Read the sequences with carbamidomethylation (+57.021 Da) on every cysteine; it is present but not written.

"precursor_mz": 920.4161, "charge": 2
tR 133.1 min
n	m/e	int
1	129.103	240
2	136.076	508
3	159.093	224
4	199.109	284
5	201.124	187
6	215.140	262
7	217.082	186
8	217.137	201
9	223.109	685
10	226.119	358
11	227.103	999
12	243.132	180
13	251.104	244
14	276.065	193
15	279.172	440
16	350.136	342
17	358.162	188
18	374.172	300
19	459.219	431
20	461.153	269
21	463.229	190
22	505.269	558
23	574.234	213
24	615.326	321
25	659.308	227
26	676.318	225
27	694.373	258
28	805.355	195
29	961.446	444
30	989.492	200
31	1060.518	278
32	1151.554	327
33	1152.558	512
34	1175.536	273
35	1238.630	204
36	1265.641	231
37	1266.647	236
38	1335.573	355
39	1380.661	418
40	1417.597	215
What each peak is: 279.172 [y2+ +FL] | 505.269 [y4+ +PE] | 676.318 [b5+] | 805.355 [b6+ +E] | 961.446 [b8+ +GV] | 1060.518 [b9+ +V] | 1175.536 [b10+ +D] | 1335.573 [b11+ +C] | 251.104 [a2+] | 374.172 [int. PEF] | 136.076 [imm(Y)]
First choice: YDFHLEGVVDCPEFL
Estimated confidence: 90%
Molecular formula: C85H118N18O26S | Precursor error: -0.5 ppm | Cleavages seen: 7 of 14 | Protein: mRNA (guanine-N(7))-methyltransferase (NEMVEDRAFT_v1g12461, A7S6Z4) | Protein positions: 216-230 | Precursor neutral mass: 1838.818 Da | Cleavage: one end was not made by the enzyme | Stretches of unproven order: Y1-L5, G7-V8, P12-E13, F14-L15

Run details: Organism(s): Nematostella vectensis. Conditions of this sample: material: whole polyps (3 females pooled); strain: North Carolina population; treatment: control (20 °C, normal conditions). Peptides were generated by digestion with trypsin. Mass spectrometer: Q Exactive. Fragmentation method: HCD.